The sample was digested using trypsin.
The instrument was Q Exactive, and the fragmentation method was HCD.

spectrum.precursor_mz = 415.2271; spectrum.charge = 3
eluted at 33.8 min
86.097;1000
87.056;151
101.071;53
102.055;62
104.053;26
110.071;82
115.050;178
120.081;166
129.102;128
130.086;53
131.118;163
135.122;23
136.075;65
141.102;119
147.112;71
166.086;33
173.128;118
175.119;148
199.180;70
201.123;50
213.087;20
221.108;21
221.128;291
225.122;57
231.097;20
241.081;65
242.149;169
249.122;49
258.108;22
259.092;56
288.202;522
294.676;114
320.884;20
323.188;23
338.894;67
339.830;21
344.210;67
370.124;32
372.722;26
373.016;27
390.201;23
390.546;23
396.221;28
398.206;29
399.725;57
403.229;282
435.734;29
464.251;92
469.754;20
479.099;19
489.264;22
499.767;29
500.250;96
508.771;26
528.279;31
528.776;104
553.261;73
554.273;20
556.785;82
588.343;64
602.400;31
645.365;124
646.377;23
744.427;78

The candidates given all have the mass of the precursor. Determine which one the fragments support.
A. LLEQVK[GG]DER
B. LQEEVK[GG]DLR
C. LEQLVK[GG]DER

B.

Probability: 0.99
Peak identities:
  175.119 y1
  288.202 y2
  403.229 y3
  645.365 y4
  323.188 y4++
  744.427 y5
  372.722 y5++
  242.149 b2
  556.785 y8-H2O++
  225.122 b2-NH3
  231.097 int(EE-CO)
  241.081 int(EE-H2O)
  258.108 int(QE)
  259.092 int(EE)
  86.097 Imm-L/I
  101.071 Imm-Q
  102.055 Imm-E